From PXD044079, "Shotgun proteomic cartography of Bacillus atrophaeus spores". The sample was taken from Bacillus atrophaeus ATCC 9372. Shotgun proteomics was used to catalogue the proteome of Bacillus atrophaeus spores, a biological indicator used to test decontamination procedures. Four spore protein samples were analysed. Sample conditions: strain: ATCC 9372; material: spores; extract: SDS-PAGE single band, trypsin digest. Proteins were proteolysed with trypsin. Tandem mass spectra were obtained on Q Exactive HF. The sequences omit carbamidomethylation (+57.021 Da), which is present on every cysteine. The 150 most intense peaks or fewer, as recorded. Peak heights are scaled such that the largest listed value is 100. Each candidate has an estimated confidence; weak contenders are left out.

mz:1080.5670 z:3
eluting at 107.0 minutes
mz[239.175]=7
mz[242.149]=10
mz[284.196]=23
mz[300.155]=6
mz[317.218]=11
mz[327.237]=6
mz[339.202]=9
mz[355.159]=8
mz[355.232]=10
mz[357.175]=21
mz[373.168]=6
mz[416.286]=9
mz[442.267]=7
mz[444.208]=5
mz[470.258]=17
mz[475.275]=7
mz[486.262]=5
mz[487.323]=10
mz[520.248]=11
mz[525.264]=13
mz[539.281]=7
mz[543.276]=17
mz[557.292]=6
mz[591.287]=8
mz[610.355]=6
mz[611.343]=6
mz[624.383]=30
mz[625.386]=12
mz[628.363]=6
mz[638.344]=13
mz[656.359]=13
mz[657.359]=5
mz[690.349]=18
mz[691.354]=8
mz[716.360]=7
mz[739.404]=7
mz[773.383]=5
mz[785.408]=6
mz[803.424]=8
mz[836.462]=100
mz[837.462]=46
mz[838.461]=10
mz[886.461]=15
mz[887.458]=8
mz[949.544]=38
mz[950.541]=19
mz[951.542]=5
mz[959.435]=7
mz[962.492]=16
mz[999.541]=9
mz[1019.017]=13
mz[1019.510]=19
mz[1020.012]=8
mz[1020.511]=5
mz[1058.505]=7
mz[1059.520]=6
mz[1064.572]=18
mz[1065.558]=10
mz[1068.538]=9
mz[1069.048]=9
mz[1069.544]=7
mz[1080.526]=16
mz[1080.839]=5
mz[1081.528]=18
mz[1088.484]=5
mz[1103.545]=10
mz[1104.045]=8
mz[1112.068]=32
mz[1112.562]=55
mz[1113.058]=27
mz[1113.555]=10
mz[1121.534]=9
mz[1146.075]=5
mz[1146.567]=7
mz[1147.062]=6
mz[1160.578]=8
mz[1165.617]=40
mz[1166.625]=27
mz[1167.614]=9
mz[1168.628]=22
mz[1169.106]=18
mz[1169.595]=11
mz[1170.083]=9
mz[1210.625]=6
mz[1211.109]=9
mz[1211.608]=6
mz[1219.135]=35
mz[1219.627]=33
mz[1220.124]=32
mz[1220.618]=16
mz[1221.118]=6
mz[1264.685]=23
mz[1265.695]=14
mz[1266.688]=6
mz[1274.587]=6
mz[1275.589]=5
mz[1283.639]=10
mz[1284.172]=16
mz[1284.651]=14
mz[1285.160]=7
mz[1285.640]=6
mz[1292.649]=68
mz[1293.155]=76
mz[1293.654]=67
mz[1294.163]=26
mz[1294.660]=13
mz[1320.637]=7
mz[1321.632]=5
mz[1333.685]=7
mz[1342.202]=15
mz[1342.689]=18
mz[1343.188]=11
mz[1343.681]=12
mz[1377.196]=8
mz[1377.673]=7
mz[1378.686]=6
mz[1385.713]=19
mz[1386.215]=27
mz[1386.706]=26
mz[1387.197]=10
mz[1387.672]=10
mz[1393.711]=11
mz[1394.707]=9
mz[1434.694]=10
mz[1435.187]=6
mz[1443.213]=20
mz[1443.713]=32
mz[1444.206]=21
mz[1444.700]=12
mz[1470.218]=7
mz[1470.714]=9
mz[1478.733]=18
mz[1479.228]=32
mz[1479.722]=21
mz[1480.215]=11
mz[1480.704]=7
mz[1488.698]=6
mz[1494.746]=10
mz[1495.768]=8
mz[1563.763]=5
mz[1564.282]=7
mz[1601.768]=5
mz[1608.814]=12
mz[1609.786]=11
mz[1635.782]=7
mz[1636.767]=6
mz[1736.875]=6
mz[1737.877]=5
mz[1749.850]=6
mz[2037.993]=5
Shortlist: {"IGIADSVFTISVNGEKNTEVTDIPDHAVAVK": 0.99}
Modifications: none
Calculated monoisotopic mass: 3238.6721 Da
Error: +2.2 ppm
Share of listed intensity explained: 74%
Backbone bonds with an ion: 23 of 30
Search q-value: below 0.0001
Taxon: Bacillus atrophaeus
Stretches of unproven order: I1-I3, N13-K16, A29-K31
Peak labels:
242.149	int. GIA
284.196	b3
300.155	int. IAD
317.218	y3
327.237	a4
355.232	b4
357.175	int. GIAD
373.168	int. ADSV
416.286	y4
442.267	a5
444.208	int. NTEV
470.258	b5
475.275	y9^2
487.323	y5
520.248	int. PDHAV
539.281	b6-18
557.292	b6
591.287	int. PDHAVA
624.383	y6
625.386	y6 isotope
628.363	a7
638.344	b7-18
656.359	b7
657.359	b7 isotope
739.404	y7
785.408	b8-18
803.424	b8
836.462	y8
837.462	y8 isotope
838.461	y8 2nd isotope
886.461	b9-18
887.458	b9-18 isotope
949.544	y9
950.541	y9 isotope
951.542	y9 2nd isotope
999.541	b10-18
1019.017	y19^2
1064.572	y10
1068.538	y20^2
1069.048	y20^2 isotope
1069.544	y20^2 2nd isotope
1103.545	y21-17^2
1104.045	y21-17^2 isotope
1112.068	y21^2
1112.562	y21^2 isotope
1113.058	y21^2 2nd isotope
1113.555	y21^2 3rd isotope
1146.075	b22^2
1165.617	y11
1166.625	y11 isotope
1168.628	y22^2
1210.625	y23-17^2
1219.135	y23^2
1219.627	y23^2 isotope
1220.124	y23^2 2nd isotope
1220.618	y23^2 3rd isotope
1264.685	y12
1265.695	y12 isotope
1266.688	y12 2nd isotope
1283.639	y24-18^2
1284.172	y24-17^2
1292.649	y24^2
1293.155	y24^2 isotope
1293.654	y24^2 2nd isotope
1294.163	y24^2 3rd isotope
1333.685	y25-17^2
1342.202	y25^2
1377.196	b26^2
1385.713	y26^2
1386.215	y26^2 isotope
1386.706	y26^2 2nd isotope
1387.197	y26^2 3rd isotope
1393.711	y13
1394.707	y13 isotope
1434.694	y27-17^2
1435.187	y27-17^2 isotope
1443.213	y27^2
1443.713	y27^2 isotope
1444.206	y27^2 2nd isotope
1444.700	y27^2 3rd isotope
1478.733	y28^2
1479.228	y28^2 isotope
1479.722	y28^2 2nd isotope
1480.215	y28^2 3rd isotope
1494.746	y14
1608.814	y15